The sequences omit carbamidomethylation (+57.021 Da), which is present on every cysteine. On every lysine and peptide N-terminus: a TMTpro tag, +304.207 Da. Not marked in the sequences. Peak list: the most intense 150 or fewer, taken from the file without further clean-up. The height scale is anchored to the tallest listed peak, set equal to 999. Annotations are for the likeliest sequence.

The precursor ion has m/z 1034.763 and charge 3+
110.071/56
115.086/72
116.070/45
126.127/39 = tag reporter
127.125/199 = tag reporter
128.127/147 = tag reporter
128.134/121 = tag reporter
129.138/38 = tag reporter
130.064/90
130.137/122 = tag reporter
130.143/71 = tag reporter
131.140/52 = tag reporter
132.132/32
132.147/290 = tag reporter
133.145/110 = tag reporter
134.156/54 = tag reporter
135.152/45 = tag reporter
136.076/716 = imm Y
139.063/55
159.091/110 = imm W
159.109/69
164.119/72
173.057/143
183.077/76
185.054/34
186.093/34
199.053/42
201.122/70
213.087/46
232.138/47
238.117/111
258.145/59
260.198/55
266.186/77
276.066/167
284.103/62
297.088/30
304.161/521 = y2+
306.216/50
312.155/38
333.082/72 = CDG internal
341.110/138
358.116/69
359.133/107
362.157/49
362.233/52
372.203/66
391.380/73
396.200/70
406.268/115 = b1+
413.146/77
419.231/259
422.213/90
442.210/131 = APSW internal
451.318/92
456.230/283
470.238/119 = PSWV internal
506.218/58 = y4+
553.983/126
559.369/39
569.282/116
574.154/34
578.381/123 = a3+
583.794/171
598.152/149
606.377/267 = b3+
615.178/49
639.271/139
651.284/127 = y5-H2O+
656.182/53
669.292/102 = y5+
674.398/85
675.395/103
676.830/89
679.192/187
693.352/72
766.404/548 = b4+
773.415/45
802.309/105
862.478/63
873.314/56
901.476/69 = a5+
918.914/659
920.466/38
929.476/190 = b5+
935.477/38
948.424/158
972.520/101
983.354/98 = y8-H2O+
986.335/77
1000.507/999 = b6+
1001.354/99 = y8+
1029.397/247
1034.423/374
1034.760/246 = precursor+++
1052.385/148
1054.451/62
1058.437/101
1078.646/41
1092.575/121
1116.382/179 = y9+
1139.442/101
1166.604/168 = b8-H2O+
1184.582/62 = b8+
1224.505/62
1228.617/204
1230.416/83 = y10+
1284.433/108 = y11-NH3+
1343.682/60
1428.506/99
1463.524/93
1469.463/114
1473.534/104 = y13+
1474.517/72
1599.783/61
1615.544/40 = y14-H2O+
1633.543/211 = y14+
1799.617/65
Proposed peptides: {"TSLCYAPSWVCDGANDCGDYSDER": 0.99}
Modified residues: only the fixed ones | Elemental formula: C122[13C]7H189N33[15N]2O48S3 | Theoretical neutral mass: 3101.2762 Da | Explained intensity: 47% | Bonds covered: 14 of 23 | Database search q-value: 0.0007 | Protein's organism: Homo sapiens | Precursor neutral mass: 3101.267 Da | Residues the ladder does not order: S2-L3, P7-S8, W9-V10, D12-A14, C17-D19, S21-D22, E23-R24

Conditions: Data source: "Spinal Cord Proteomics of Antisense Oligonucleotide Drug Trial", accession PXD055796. The analysed material came from Homo sapiens. Experimental condition: run type: fraction series; material: spinal cord tissue; extract: high-pH reversed-phase peptide fraction; fraction: 60. Peptides were produced with trypsin as the protease. The peptide ions were fragmented by HCD; the mass spectrometer was Orbitrap Astral.